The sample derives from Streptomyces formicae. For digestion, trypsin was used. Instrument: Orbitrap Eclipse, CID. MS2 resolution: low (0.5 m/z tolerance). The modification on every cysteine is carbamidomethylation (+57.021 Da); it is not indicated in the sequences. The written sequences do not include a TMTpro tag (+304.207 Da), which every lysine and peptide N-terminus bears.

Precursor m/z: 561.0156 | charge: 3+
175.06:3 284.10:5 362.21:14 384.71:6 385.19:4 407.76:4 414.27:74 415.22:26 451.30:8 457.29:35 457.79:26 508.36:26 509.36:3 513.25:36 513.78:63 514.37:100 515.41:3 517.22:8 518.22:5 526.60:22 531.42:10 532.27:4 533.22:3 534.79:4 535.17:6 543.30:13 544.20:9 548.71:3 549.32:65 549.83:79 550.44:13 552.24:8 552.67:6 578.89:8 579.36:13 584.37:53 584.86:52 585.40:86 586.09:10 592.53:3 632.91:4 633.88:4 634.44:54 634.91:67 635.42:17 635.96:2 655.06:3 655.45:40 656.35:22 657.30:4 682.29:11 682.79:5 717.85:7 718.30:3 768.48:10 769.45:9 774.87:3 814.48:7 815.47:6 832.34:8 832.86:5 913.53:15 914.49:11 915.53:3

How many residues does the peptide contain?
Residue count: 14.

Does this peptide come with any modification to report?
No modification to report.

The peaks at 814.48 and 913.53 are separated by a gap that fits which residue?
The separation is 99.05, consistent with valine (V) at residue mass 99.07.

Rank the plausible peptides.
LIPGEVIAAVPAAR
Reliability: 99%

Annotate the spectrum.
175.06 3 y1
284.10 5 n/a
362.21 14 n/a
384.71 6 y8++
385.19 4 n/a
407.76 4 n/a
414.27 74 y4
415.22 26 y4 13C
451.30 8 n/a
457.29 35 n/a
457.79 26 n/a
508.36 26 n/a
509.36 3 n/a
513.25 36 y5
513.78 63 b7++
514.37 100 n/a
515.41 3 n/a
517.22 8 n/a
518.22 5 n/a
526.60 22 n/a
531.42 10 b2
532.27 4 b2 13C
533.22 3 n/a
534.79 4 n/a
535.17 6 n/a
543.30 13 n/a
544.20 9 n/a
548.71 3 n/a
549.32 65 n/a
549.83 79 b8++
550.44 13 n/a
552.24 8 n/a
552.67 6 n/a
578.89 8 n/a
579.36 13 n/a
584.37 53 y6
584.86 52 b9++
585.40 86 n/a
586.09 10 n/a
592.53 3 n/a
632.91 4 n/a
633.88 4 n/a
634.44 54 b10++
634.91 67 n/a
635.42 17 n/a
635.96 2 n/a
655.06 3 n/a
655.45 40 y7
656.35 22 y7 13C
657.30 4 n/a
682.29 11 n/a
682.79 5 n/a
717.85 7 n/a
718.30 3 n/a
768.48 10 y8
769.45 9 n/a
774.87 3 n/a
814.48 7 b5
815.47 6 n/a
832.34 8 n/a
832.86 5 n/a
913.53 15 b6
914.49 11 b6 13C
915.53 3 n/a

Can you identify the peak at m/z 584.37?
That's y6 at m/z 584.37, in other words the last 6 residues (AVPAAR), charge 1+.

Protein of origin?
Putative integral membrane protein (KY5_4657c, A0A291QE11), residues 35 to 48.

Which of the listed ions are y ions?
y1, y4, y5, y6, y7 and y8.

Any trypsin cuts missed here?
None present.